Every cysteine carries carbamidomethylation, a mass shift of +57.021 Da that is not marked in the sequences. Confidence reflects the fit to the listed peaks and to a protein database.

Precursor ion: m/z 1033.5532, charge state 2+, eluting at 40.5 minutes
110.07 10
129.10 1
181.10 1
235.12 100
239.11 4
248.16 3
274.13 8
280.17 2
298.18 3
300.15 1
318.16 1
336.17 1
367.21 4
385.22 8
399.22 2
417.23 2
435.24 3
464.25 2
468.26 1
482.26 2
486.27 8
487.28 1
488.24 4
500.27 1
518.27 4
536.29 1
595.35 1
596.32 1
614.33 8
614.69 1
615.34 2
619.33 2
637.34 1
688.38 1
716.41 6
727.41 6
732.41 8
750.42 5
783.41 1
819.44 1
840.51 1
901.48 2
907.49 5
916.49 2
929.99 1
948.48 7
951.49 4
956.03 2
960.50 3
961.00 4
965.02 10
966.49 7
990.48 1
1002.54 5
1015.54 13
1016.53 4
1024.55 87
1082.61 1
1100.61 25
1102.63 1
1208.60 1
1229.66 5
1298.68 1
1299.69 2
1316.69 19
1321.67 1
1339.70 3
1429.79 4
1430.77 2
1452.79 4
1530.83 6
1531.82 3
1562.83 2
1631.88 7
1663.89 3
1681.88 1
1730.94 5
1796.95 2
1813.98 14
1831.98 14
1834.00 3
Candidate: HPTVTTISEPYIIQTHTK
How sure: almost certain
Modified residues: none
Theoretical neutral mass: 2065.0844 Da
Precursor error: +3.6 ppm
Matched intensity: 87%
Bond coverage: 16 of 17
From protein: Leucine-rich repeat-containing protein 4 (LRRC4, Q9HBW1)
Location: 628-645
Taxon: Homo sapiens
Precursor neutral mass: 2065.092 Da
Order not shown by the fragments: P10-Y11
Assignments: 110.07 (imm. H) | 129.10 (y1-H2O) | 235.12 (b2) | 239.11 (internal TH) | 248.16 (y2) | 280.17 (internal PTV-H2O) | 298.18 (internal PTV) | 318.16 (b3-H2O) | 336.17 (b3) | 367.21 (y3-H2O) | 385.22 (y3) | 417.23 (b4-H2O) | 435.24 (b4) | 468.26 (y4-H2O) | 486.27 (y4) | 518.27 (b5-H2O) | 536.29 (b5) | 596.32 (y5-H2O) | 614.33 (y5) | 615.34 (y10++) | 619.33 (b6-H2O) | 637.34 (b6) | 716.41 (internal PYIIQT) | 727.41 (y6) | 732.41 (b7-H2O) | 750.42 (b7) | 819.44 (b8-H2O) | 840.51 (y7) | 907.49 (y16-H2O++) | 916.49 (y16++) | 948.48 (b9-H2O) | 951.49 (b17-H2O++) | 956.03 (y17-H2O++) | 960.50 (b17++) | 961.00 (b17++ 13C) | 965.02 (y17++) | 966.49 (b9) | 1024.55 (precursor-H2O++) | 1082.61 (y9-H2O) | 1100.61 (y9) | 1208.60 (b11-H2O) | 1229.66 (y10) | 1298.68 (y11-H2O) | 1299.69 (y11-H2O 13C) | 1316.69 (y11) | 1321.67 (b12-H2O) | 1339.70 (b12) | 1429.79 (y12) | 1452.79 (b13) | 1530.83 (y13) | 1562.83 (b14-H2O) | 1631.88 (y14) | 1663.89 (b15-H2O) | 1681.88 (b15) | 1730.94 (y15) | 1813.98 (y16-H2O) | 1831.98 (y16)

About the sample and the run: Origin (species): Homo sapiens. The fragments were produced by HCD.